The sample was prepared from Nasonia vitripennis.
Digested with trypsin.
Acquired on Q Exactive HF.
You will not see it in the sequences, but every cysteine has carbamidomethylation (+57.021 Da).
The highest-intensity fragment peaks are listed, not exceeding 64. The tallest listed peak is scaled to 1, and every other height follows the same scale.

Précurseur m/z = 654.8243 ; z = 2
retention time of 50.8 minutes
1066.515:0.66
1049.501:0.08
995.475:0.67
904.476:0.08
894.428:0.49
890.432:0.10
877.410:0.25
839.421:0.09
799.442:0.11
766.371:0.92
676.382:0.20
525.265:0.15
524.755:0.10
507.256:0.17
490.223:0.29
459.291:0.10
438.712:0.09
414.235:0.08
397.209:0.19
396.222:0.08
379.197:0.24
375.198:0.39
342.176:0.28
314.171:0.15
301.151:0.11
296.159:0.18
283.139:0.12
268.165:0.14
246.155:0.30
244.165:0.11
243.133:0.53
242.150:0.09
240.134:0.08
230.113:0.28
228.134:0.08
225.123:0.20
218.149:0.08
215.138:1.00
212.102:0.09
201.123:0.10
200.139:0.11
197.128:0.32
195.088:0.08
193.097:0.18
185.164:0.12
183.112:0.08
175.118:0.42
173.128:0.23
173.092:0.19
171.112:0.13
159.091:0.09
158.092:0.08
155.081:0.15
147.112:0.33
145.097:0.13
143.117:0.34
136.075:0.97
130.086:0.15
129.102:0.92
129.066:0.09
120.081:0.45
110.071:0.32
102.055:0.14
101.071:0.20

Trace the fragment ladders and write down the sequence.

The precursor, m/z 654.8243 with charge state 2+, has neutral mass 1307.634 Da.

For the y series, read from the C-terminus and start from water plus a proton (19.018):
y1 175.118: +156.100 = R
y2 246.155: +71.037 = A
y3 375.198: +129.043 = E
y4 490.223: +115.025 = D
y6 766.371: +276.148 = a gap, perhaps L/I + Y
y7 894.428: +128.057 = Q
y8 995.475: +101.047 = T
y9 1066.515: +71.040 = A
How far from the last y ion to MH+? 242.13 = a gap, perhaps E + L/I, or K + N

b ladder, read from the N-terminal end, beginning with a proton (1.007):
b2 243.133: +242.126 = a gap, perhaps E + L/I, or K + N
b3 314.171: +71.038 = A

Result: <gap 242.126>ATQ<gap 276.148>DEAR, incomplete where a mass is shown.

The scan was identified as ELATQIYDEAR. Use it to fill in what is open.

242.126: EL, 242.127 by calculation
276.148: IY, 276.147 by calculation
Peptide mass: 1307.636 Da (calculated).

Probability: 99%
Fragment assignments:
ion	m/z
imm Q	101.07
a1	102.06
imm Y	136.08
int. AT-CO	145.10
int. AT-H2O	155.08
y1-NH3	158.09
int. AT	173.09
y1	175.12
int. TQ-H2O	212.10
a2	215.14
b2-H2O	225.12
int. TQ	230.11
int. QI	242.15
b2	243.13
y2	246.16
int. ATQ-H2O	283.14
b3-H2O	296.16
int. ATQ	301.15
b3	314.17
y3	375.20
b4-H2O	397.21
int. LATQ	414.24
y7-H2O^2	438.71
y4	490.22
y9-H2O^2	524.76
b5-H2O	525.27
y6	766.37
y7-NH3	877.41
y7	894.43
y8	995.48
y9	1066.52